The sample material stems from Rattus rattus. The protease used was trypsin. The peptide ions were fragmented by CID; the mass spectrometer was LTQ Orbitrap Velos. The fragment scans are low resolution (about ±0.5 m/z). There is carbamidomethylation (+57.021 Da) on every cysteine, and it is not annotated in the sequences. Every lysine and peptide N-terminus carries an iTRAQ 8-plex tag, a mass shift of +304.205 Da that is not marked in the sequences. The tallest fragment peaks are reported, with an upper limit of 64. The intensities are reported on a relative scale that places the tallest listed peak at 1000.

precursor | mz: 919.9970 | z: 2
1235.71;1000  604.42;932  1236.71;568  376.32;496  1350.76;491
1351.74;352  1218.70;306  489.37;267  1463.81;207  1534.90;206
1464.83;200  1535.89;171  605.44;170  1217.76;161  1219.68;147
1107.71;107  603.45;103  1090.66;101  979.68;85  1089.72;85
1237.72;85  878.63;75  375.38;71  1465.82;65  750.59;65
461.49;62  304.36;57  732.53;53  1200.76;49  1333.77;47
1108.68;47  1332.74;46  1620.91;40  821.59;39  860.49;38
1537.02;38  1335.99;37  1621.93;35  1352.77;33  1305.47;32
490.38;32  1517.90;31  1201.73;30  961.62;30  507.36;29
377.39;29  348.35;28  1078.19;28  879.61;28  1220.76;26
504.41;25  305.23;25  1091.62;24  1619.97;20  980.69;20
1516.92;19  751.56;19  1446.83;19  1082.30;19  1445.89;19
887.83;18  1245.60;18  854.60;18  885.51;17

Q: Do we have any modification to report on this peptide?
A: Yes, the peptide carries oxidation on M9.

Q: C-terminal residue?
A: Residue: arginine (R).

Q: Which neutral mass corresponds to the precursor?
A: The value is 1837.979 Da, the product of (m/z − 1.00728) and 2.

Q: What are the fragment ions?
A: 348.35 a1, 376.32 b1, 377.39 b1 iso1, 490.38 y4, 504.41 b2, 603.45 y5, 750.59 y6, 751.56 y6 iso1, 821.59 y7, 860.49 y8-H2O, 878.63 y8, 879.61 y8 iso1, 961.62 b6, 1089.72 b8, 1218.70 b9-H2O, 1332.74 b10-NH3, 1333.77 b10-NH3 iso1, 1445.89 y13-H2O, 1446.83 y13-NH3, 1463.81 y13, 1464.83 y13 iso1, 1534.90 b12-NH3, 1535.89 b12-NH3 iso1

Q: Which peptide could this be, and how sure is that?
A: AQDTQIGAM(ox)LMAIR
Match probability: 85%
Other candidates: none found